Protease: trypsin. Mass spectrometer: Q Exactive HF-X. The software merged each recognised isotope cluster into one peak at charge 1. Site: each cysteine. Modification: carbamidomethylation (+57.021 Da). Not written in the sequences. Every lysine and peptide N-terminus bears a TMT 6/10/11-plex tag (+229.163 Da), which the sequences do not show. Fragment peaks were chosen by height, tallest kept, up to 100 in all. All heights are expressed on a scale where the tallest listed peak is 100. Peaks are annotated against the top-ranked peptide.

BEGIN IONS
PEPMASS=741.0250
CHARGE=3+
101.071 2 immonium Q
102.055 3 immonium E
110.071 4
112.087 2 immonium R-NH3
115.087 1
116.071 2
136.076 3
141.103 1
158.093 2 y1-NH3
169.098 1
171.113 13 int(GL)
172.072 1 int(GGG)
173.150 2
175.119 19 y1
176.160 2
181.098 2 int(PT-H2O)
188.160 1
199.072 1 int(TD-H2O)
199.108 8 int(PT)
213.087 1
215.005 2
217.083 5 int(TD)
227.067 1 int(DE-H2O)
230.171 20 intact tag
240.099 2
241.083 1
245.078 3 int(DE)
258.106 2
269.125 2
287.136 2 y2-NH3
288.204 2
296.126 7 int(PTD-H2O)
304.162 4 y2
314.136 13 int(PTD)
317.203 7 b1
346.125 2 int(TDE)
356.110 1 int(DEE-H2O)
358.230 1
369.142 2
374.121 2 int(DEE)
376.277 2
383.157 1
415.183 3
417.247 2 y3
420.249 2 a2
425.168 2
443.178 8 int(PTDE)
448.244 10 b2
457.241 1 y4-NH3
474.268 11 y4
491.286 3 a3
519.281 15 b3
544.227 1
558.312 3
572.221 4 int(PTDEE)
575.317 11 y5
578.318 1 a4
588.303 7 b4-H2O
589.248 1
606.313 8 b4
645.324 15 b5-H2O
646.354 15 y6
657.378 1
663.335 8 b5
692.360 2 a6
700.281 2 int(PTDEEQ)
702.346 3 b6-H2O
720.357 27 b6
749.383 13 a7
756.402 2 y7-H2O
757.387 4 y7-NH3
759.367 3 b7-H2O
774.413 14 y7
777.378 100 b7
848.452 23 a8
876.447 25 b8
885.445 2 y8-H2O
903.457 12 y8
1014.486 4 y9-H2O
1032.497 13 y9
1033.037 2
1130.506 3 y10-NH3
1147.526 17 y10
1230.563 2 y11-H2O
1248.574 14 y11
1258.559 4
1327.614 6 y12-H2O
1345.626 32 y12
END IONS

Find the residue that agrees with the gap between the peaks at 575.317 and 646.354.
The gap comes to 71.037. The residue that fits is alanine (A), residue mass 71.037.

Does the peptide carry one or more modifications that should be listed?
None to report.

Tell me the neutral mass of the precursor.
Taking the proton mass 1.00728 off the m/z and then multiplying by 3 gives 2220.053 Da.

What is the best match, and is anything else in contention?
SMASGGGVPTDEEQATGLER (secure)

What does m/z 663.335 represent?
Assignment for m/z 663.335: b5, i.e. the first 5 residues (SMASG), charge 1+.

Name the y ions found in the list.
y1, y2, y3, y4, y5, y6, y7, y8, y9, y10, y11 and y12.

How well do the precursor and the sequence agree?
Theoretical m/z = 741.0250, thus error = 0.0 ppm.